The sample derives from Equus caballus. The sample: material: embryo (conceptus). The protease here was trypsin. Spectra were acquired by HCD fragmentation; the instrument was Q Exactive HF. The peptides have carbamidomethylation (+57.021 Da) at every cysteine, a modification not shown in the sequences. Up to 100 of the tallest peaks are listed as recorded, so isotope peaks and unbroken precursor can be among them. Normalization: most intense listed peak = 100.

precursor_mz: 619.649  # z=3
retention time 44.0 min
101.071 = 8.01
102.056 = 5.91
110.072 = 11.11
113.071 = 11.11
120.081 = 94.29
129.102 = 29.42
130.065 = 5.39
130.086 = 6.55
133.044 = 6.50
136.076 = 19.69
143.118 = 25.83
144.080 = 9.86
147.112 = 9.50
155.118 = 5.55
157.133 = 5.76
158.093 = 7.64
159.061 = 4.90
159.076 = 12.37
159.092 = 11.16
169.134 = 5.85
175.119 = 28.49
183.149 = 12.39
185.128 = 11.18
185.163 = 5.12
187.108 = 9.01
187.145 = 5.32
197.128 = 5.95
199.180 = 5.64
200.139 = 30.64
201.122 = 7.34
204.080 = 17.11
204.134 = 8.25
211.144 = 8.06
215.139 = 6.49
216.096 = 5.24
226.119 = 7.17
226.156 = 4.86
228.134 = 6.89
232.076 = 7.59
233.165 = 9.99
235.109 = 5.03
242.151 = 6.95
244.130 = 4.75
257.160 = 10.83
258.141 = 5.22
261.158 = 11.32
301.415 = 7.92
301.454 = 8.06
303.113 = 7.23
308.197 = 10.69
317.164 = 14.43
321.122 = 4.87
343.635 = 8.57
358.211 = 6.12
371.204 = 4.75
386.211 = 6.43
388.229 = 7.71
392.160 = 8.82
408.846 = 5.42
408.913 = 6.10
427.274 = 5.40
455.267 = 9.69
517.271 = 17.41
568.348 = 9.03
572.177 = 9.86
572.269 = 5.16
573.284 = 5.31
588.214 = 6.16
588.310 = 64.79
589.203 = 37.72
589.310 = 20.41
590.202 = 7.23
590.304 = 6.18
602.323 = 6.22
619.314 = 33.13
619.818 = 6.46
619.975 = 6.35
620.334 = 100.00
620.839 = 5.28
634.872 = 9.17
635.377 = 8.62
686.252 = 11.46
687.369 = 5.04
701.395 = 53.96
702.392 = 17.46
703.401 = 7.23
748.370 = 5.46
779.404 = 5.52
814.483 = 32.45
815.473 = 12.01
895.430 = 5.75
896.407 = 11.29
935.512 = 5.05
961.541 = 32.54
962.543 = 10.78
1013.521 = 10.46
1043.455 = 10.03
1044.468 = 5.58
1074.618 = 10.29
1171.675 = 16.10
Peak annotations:
y(1)+	175.119
y(3)+	388.229
y(4)+	517.271
y(5)+	588.310
y(6)+	701.395
y(7)+	814.483
y(8)+	961.541
y(9)+	1074.618
y(10)+	1171.675
y(11)++	634.872
b(2)+	232.076
b(3)+	303.113
b(6)+	589.203
b(7)+	686.252
b(9)+	896.407
b(10)+	1043.455
y(1)-NH3+	158.093
y(2)-NH3+	257.160
y(3)-NH3+	371.204
b(6)-NH3+	572.177
a(1)+	133.044
a(2)+	204.080
internal LA-CO	157.133
internal PL-CO	183.149
internal LA	185.128
internal PL	211.144
internal LF-CO	233.165
internal LF	261.158
internal PPL	308.197
internal PLF	358.211
internal PPLF	455.267
internal PPLFL	568.348
immonium E	102.056
immonium F	120.081
y(5)+ isotope	589.310
b(6)+ isotope	590.202
y(11)++ isotope	635.377
y(6)+ isotope	702.392
y(6)+ 2nd isotope	703.401
y(8)+ isotope	962.543
Suggested sequence: CAADGNPPLFLLAENVR
ID confidence: 99%
Modified residues: only the fixed ones
Elemental formula: C81H129N23O25S
Calculated monoisotopic mass: 1855.9251 Da
Explained intensity: 52%
Bond coverage: 12 of 16
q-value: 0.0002
Protein match: Low-density lipoprotein receptor-related protein 2 (LRP2, F6ZGI6)
Location: 4053-4069
Residues the ladder does not order: C1-A2, D4-N6, N15-V16